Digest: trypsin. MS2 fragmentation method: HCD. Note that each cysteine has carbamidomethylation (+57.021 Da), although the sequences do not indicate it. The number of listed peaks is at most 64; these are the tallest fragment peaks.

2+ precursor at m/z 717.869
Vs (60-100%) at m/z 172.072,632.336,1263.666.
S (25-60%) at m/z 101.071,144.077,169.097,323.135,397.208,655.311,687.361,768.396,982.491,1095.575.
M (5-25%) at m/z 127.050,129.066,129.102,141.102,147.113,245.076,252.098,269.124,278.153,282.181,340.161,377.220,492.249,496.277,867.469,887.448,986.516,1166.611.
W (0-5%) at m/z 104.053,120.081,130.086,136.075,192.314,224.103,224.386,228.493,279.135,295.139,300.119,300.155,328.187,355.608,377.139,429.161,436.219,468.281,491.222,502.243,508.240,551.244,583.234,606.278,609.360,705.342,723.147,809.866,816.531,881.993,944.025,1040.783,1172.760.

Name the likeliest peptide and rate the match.
[Carbamyl]-QPALDVLYDVMK 99%

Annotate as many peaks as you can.
y1+ (147.11), y2+ (278.15), y3+ (377.22), y4+ (492.25), y5+ (655.31), y6+ (768.40), y7+ (867.47), y8+ (982.49), y9+ (1095.58), y10+ (1166.61), y11+ (1263.67), y11++ (632.34), b1+ (172.07), b2+ (269.12), b3+ (340.16), y1-H2O+ (129.10), y1-NH3+ (130.09), b2-NH3+ (252.10), b3-NH3+ (323.14), b4-NH3+ (436.22), b5-NH3+ (551.24), a1+ (144.08), internal-PA-CO (141.10), internal-PA (169.10), internal-PAL (282.18), internal-ALD (300.16), internal-LDV (328.19), internal-PALD (397.21), internal-PALDV (496.28), internal-PALDVL (609.36), imm(Q) (101.07), imm(M) (104.05), imm(Y) (136.08)